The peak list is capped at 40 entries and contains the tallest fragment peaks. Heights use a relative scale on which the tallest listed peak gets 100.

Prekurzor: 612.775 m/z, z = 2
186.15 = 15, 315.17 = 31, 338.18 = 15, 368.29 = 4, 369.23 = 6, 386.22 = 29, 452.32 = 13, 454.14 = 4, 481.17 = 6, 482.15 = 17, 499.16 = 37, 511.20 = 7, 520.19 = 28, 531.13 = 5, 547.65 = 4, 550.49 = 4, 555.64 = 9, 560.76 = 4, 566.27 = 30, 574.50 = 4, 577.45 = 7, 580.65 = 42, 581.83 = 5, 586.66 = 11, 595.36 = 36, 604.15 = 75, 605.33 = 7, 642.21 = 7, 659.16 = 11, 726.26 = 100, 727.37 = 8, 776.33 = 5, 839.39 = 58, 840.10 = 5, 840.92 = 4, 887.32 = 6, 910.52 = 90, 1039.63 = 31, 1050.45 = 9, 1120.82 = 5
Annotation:
338.18 → y2+ +YR
452.32 → y3+ +N
566.27 → y4+ +N
726.26 → y5+ +C(cam)
839.39 → y6+ +L
910.52 → y7+ +A
1039.63 → y8+ +E
520.19 → y8++
555.64 → y9++ +A
186.15 → b2+ +NA
315.17 → b3+ +E
386.22 → b4+ +A
499.16 → b5+ +L
659.16 → b6+ +C(cam)
887.32 → b8+ +NN
1050.45 → b9+ +Y
511.20 → y8-H2O++
368.29 → b4-H2O+
369.23 → b4-NH3+
481.17 → b5-H2O+
482.15 → b5-NH3+
642.21 → b6-NH3+
604.15 → p-H2O++
727.37 → y5+ isotope
Ranked matches:
#1 NAEALC(cam)NNYR [0.99]
Calculated monoisotopic mass: 1223.5353 Da
Bond coverage: 9 of 9
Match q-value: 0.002

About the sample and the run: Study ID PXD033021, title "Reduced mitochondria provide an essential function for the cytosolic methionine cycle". Taxonomy: Paratrimastix pyriformis. Recorded for this sample: material: cells; tmt channels: differential centrifugation subcellular fractions (LOPIT). Peptides were generated by digestion with trypsin. The peptide ions were fragmented by CID; the mass spectrometer was Orbitrap Fusion. MS2 resolution: low (0.5 m/z tolerance).